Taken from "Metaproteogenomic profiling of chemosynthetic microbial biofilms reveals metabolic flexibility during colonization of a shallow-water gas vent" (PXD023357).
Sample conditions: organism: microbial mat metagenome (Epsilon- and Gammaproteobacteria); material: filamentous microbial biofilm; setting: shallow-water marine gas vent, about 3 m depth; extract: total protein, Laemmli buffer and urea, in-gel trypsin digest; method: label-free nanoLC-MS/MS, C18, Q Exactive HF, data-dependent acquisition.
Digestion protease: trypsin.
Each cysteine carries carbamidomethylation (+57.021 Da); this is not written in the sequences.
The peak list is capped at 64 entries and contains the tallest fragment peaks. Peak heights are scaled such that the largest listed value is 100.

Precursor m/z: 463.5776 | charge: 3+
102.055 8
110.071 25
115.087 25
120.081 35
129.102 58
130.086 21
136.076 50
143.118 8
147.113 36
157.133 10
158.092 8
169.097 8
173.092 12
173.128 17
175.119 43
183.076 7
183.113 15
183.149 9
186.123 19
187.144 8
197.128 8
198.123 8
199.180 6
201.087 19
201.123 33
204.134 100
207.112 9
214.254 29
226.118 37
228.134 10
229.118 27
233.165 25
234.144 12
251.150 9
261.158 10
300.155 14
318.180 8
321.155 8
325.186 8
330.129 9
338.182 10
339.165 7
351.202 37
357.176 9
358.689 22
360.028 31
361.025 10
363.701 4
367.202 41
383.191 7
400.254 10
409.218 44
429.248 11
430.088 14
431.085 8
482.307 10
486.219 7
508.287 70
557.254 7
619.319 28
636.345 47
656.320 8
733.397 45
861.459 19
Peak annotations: y1 +R 175.12, y2 +Y 338.18, y3 +A 409.22, y4 +V 508.29, y5 +Q 636.35, y6 +P 733.40, y6++ 367.20, y8 +GA 861.46, b2 +VE 229.12, b3 +A 300.16, b7 656.32, y1-NH3 158.09, y2-NH3 321.16, y5-NH3 619.32, y6-NH3++ 358.69, a2 201.12, int GAP 226.12, int VGA 228.13, int PQV 325.19, int EAE 330.13, int AEVG 357.18, imm E 102.06, imm Y 136.08
Candidate: VEAEVGAPQVAYR - very strong
PTMs: none
Molecular formula: C61H97N17O20
Error: +1.0 ppm
Backbone bonds with an ion: 9 of 12
Order not fixed by the main ion series: V1-E2, E4-V5, G6-A7